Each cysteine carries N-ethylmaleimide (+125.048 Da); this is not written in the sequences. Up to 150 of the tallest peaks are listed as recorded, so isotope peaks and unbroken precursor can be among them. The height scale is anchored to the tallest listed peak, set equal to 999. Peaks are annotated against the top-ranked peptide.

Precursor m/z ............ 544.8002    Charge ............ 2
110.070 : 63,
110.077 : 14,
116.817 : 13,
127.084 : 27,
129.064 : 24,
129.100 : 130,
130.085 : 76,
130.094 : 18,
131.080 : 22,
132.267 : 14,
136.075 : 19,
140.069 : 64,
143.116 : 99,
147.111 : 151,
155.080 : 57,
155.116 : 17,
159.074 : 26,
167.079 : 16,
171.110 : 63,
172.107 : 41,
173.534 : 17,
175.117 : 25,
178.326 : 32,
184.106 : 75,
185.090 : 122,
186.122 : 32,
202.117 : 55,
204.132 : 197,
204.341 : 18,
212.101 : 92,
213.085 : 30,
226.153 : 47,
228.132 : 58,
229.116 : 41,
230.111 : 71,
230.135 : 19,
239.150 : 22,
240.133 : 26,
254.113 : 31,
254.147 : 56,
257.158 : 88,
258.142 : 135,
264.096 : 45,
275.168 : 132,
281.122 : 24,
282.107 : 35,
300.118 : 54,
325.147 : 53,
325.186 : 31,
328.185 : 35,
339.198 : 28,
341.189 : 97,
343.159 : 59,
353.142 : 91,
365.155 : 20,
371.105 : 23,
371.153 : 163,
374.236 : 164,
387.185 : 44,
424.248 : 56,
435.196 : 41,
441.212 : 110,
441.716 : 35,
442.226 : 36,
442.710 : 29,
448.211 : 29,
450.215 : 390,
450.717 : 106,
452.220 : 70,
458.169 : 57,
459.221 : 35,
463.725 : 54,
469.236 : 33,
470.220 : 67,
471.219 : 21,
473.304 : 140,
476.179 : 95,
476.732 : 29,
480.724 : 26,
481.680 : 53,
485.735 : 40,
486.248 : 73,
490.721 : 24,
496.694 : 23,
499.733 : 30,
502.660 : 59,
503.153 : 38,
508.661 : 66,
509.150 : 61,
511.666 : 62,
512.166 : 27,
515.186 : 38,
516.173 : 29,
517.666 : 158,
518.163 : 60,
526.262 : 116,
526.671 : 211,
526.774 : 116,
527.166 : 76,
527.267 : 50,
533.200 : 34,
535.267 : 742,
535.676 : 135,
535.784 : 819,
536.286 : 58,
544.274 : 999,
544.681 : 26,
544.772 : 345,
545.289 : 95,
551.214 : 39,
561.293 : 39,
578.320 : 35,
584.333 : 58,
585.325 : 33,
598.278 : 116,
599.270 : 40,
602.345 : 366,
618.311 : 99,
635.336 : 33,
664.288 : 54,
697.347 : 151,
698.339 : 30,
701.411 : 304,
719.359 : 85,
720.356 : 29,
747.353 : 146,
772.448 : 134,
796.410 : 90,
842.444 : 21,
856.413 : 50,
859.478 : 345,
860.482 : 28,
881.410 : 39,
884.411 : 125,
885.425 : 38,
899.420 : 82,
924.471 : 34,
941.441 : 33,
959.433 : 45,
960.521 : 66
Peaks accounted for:
147.111 y1
275.168 y2
374.236 y3
473.304 y4
602.345 y5
701.411 y6
772.448 y7
859.478 y8
960.521 y9
230.111 b2
129.100 y1-H2O
130.085 y1-NH3
257.158 y2-H2O
258.142 y2-NH3
584.333 y5-H2O
842.444 y8-NH3
212.101 b2-H2O
213.085 b2-NH3
300.118 b3-NH3
371.153 b4-NH3
469.236 b5-H2O
470.220 b5-NH3
598.278 b6-H2O
697.347 b7-H2O
796.410 b8-H2O
924.471 b9-H2O
202.117 a2
535.784 precursor-H2O^2+
328.185 int(VEV)
387.185 int(SAVE)
471.219 b5-NH3 isotope
536.286 precursor-H2O^2+ isotope
860.482 y8 isotope
Suggested sequence: QTSAVEVVQK (99%)
Molecular formula: C46H81N13O17
Theoretical neutral mass: 1087.5873 Da
Explained intensity: 35%

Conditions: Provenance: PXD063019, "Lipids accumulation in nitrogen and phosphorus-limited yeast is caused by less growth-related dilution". The study covers Yarrowia lipolytica and Rhodotorula toruloides. Sample details: strain: IFO0880; material: cells; method: label-free data-dependent acquisition, Orbitrap Fusion Lumos. Enzymatic digestion was performed using trypsin. Ions fragmented via HCD.